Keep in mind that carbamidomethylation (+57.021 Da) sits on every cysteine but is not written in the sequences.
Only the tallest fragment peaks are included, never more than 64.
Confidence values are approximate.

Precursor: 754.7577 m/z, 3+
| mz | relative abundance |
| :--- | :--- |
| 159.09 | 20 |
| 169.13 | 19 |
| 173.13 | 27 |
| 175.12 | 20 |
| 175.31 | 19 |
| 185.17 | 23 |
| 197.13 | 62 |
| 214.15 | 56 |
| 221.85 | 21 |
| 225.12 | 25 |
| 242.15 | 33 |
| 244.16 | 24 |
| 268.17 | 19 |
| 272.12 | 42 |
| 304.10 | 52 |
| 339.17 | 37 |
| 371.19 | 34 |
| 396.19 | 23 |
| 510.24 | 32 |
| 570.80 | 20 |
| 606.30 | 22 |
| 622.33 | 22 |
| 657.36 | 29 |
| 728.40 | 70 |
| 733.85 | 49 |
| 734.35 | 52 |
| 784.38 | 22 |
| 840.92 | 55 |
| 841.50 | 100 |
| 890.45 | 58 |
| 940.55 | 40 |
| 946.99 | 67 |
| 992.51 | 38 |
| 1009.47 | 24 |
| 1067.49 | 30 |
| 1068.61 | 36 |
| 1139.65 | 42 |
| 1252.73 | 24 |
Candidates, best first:
1) QLNGNLQLELAQVLAQERPK, 90%
PTMs: none | Error: +0.9 ppm | Cleavage: one end was not made by the enzyme
Peak assignments: 214.15 a2, 225.12 b2-NH3, 242.15 b2, 244.16 y2, 339.17 b3-NH3, 371.19 int(QLE), 396.19 b4-NH3, 622.33 b6-H2O, 657.36 y5, 728.40 y6, 940.55 y8, 992.51 b9-H2O, 1068.61 y9, 1139.65 y10, 1252.73 y11

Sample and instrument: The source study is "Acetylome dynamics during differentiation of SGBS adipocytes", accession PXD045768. The sample was taken from Homo sapiens. The sample: strain: SGBS; material: differentiating adipocytes (cells); treatment: adipogenic differentiation; extract: acetyl-lysine immunoaffinity enriched peptides. enzyme=trypsin. Mass spectrometer: Q Exactive HF.